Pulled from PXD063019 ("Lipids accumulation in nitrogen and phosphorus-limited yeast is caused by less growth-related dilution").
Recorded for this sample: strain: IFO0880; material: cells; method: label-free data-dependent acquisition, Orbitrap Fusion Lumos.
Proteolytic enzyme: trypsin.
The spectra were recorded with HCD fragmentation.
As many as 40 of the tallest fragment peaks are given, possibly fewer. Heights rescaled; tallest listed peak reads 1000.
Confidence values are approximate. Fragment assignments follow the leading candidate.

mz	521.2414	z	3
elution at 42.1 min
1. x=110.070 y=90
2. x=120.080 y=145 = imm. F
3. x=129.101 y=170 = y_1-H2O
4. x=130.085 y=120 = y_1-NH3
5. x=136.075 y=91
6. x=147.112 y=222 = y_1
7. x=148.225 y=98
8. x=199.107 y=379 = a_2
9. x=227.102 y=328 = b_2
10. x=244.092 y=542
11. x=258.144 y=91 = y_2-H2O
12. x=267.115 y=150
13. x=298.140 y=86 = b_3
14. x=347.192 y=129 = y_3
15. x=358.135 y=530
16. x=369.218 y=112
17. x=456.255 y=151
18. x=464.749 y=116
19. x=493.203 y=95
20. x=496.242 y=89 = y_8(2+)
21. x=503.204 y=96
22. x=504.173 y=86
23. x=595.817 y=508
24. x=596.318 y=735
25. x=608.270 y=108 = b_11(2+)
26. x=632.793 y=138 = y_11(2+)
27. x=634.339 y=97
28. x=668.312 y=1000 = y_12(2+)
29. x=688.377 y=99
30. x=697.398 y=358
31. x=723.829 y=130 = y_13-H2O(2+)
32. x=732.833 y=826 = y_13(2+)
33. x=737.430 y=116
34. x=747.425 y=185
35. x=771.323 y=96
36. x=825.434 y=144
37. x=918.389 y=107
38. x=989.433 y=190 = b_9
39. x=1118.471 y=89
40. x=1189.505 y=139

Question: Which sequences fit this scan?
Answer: PEASADRDFPEAEK, 99%